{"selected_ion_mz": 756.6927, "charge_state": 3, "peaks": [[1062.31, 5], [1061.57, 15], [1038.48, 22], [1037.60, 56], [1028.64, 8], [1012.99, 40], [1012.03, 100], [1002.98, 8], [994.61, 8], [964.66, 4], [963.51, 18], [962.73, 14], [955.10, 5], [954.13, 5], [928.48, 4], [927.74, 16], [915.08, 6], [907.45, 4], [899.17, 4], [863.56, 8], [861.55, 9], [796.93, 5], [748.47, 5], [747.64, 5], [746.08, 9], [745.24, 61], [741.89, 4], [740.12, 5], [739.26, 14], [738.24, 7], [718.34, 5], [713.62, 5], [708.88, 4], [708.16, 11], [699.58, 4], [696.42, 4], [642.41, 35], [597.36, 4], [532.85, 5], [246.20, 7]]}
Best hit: GHC[+45.9877]AGAHLRDELTGKEWDVK (very high)
Modifications: methylthio (MMTS) blocking on C3 | Molecular formula: C96H150N30O30S2 | Theoretical neutral mass: 2267.0576 Da | Precursor mass error: -0.6 ppm | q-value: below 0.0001 | From protein: Glycerol-3-phosphate dehydrogenase (BEMITA_LOCUS6908, A0A9P0F3C6) | Residues: 255-274 | Organism: Bemisia tabaci | Measured neutral mass: 2267.056 Da
Identified fragments: b18 2+ 1012.03, y18 2+ 1037.60, y17 3+ 642.41, y16 2+ 927.74, b19 2+ 1061.57, y8 962.73, b19 3+ 708.16, y7 861.55, y18-H2O 2+ 1028.64, y14 2+ 863.56, y2 246.20, b15 2+ 796.93, b10 2+ 532.85, b11 2+ 597.36, y15 2+ 899.17

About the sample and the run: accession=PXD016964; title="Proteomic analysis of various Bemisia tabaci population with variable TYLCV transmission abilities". In terms of species, the sample is from Bemisia tabaci. Conditions of this sample: material: whole adult insects; medium: cotton seedlings. Digestion of the proteins employed trypsin. Measured on LTQ Orbitrap Velos. Fragment tolerance: 0.5 m/z.